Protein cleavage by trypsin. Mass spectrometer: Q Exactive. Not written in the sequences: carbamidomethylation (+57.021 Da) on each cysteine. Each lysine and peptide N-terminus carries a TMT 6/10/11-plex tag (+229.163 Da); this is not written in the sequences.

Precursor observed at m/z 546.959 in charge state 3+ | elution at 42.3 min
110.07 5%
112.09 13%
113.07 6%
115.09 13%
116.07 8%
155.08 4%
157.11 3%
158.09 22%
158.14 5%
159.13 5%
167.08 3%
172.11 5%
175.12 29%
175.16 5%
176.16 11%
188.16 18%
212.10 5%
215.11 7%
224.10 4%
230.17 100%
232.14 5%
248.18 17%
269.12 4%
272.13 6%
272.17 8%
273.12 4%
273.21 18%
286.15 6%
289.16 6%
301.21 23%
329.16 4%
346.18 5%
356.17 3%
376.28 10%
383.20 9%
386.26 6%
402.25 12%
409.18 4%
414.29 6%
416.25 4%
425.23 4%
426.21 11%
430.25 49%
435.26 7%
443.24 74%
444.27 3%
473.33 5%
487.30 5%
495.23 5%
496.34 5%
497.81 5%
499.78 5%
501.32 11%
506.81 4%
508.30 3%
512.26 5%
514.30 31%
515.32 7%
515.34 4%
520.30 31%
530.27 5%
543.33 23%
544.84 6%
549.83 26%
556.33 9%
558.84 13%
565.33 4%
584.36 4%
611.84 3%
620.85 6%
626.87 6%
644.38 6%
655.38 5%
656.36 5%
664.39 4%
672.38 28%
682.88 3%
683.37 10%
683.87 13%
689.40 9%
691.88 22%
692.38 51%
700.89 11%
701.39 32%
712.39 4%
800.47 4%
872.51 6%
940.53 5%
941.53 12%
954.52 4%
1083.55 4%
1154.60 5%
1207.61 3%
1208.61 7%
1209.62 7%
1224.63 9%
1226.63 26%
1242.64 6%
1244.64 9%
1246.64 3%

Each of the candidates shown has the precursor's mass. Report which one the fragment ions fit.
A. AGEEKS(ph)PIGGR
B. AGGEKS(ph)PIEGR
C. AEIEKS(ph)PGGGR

It is C, AEIEKS(ph)PGGGR.

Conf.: almost certain
Fragment assignments: tag ion at 230.17 | y5 at 443.24 | b2 at 430.25 | precursor-H3PO4+++ at 514.30 | y1 at 175.12 | b4 at 672.38 | b6-H3PO4++ at 549.83 | b1 at 301.21 | b3 at 543.33 | y1-NH3 at 158.09 | a1 at 273.21 | R-NH3 immonium at 112.09 | a2 at 402.25 | y5-NH3 at 426.21 | y9-H3PO4++ at 556.33 | y9 at 1209.62 | b5++ at 515.32 | y2-NH3 at 215.11 | y7-H3PO4++ at 435.26 | a4 at 644.38 | y3 at 289.16 | b8-H3PO4++ at 626.87 | y10-H3PO4++ at 620.85 | y3-NH3 at 272.13 | y8-H3PO4++ at 499.78 | internal PGG at 212.10 | y6-H3PO4 at 512.26 | y4 at 346.18 | b9-H3PO4++ at 655.38 | y2 at 232.14 | internal PGGG at 269.12 | a3 at 515.34 | y4-NH3 at 329.16 | y1-H2O at 157.11